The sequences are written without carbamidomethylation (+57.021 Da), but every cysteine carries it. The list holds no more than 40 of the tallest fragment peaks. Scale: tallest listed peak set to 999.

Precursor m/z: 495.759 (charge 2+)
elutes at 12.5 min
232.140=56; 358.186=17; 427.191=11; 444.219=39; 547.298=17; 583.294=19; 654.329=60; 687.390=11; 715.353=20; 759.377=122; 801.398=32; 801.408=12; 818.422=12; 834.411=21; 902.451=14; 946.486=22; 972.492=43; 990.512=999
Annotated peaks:
  232.140 y2 +GR
  444.219 y4 +PD
  818.422 y7 +FAR
  547.298 b5
  759.377 b7 +PD
  427.191 y4-NH3
  583.294 y5-NH3
  654.329 y6-NH3
  801.398 y7-NH3
  902.451 y8-NH3
  990.512 p
Putative peptide: ATFARPDGR - very likely, 90%
PTMs: none | Molecular formula: C42H67N15O13 | Calculated mass: 989.5043 Da | Bond coverage: 3 of 8 | Neutral mass: 989.503 Da | Residues the ladder does not order: A1-T2, F3-R5, P6-D7, G8-R9

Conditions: Sample from Caulobacter vibrioides NA1000. Protease used: trypsin. Mass spectrometer used: timsTOF Pro.